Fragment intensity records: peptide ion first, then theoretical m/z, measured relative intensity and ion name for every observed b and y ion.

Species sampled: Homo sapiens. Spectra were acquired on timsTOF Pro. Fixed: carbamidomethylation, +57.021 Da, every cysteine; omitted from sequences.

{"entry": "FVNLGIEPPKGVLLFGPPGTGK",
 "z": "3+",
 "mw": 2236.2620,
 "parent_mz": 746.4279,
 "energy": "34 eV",
 "MZ": [247.144,278.658,305.182,361.187,362.203,380.703,437.245,459.256,474.271,531.293,556.309,613.330,644.377,732.932,739.443,760.399,797.454,853.996,873.483,882.506,939.048,986.567,996.070,1142.657,1251.710,1367.805,1464.857,1593.900],
 "RelativeIntensity": [38,50,18,31,9,29,32,17,48,48,53,96,35,88,7,50,100,27,35,61,57,17,35,31,16,20,14,29],
 "label": ["b2","y6++","y3","b3","y4","y8++","y9++","y5","b4","b5","y6","y7","b6","y15++","b14++","y8","y16++","y17++","y9","y18++","y19++","y10","y20++","y12","b12","y14","y15","y16"]}

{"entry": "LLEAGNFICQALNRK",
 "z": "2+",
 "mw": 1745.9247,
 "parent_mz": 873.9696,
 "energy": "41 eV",
 "MZ": [356.218,598.320,601.378,729.437,745.388,889.467,1002.551,1146.561,1149.620,1263.663,1391.721],
 "RelativeIntensity": [57,52,74,82,42,14,62,37,51,100,32],
 "label": ["b3","b6","y5","y6","b7","y7","y8","b10","y9","y10","y12"]}

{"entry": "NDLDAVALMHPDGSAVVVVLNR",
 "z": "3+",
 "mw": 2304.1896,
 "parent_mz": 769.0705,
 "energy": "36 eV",
 "MZ": [230.077,402.246,458.188,501.314,529.225,600.383,613.349,628.294,681.878,699.331,699.451,747.398,803.940,839.459,853.414,888.993,924.512,982.025,1013.610,1038.567,1080.514,1096.081,1128.637,1177.567,1225.690,1362.749],
 "RelativeIntensity": [100,27,7,34,77,26,28,44,18,6,17,35,22,40,61,6,19,81,12,22,14,32,34,9,38,15],
 "label": ["b2","y3","b4","y4","b5","y5","y12++","b6","y13++","b7","y6","y14++","y15++","y16++","b17++","y17++","y18++","y19++","y10","y20++","b10","y21++","y11","b11","y12","y13"]}

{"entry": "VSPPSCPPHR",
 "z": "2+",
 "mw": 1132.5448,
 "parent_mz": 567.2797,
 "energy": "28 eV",
 "MZ": [409.231,468.245,506.283,666.314,753.346,850.399,947.452,1034.484],
 "RelativeIntensity": [56,55,62,54,100,86,97,38],
 "label": ["y3","b5","y4","y5","y6","y7","y8","y9"]}

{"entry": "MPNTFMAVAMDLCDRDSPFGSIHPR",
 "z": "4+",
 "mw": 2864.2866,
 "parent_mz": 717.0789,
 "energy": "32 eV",
 "MZ": [333.688,343.143,409.231,444.191,499.264,522.315,556.778,591.260,609.347,634.828,666.368,722.300,793.337,813.437,828.899,886.413,910.489,951.933,963.443,978.410,987.451,997.521,1036.986,1072.504,1094.483,1138.024,1211.559],
 "RelativeIntensity": [57,39,84,49,45,55,55,65,33,45,25,27,32,16,69,55,12,100,39,60,72,28,64,57,31,41,52],
 "label": ["y6++","b3","y3","b4","y9++","y4","y10++","b5","y5","y11++","y6","b6","b7","y7","y14++","y15++","y8","y16++","b9","b17++","y17++","y9","y18++","y19++","b10","y20++","y21++"]}

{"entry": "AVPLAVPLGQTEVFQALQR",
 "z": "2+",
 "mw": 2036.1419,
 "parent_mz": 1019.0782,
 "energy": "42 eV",
 "MZ": [268.166,381.250,416.262,452.287,487.299,551.355,615.357,648.408,761.492,762.426,818.513,861.494,990.537,1047.620,1176.662,1219.643,1275.731,1276.664,1389.749,1486.801,1585.870],
 "RelativeIntensity": [31,100,50,75,36,79,10,26,9,66,10,10,36,38,24,10,22,25,11,58,10],
 "label": ["b3","b4","y3","b5","y4","b6","y5","b7","b8","y6","b9","y7","y8","b11","b12","y10","b13","y11","y12","y13","y14"]}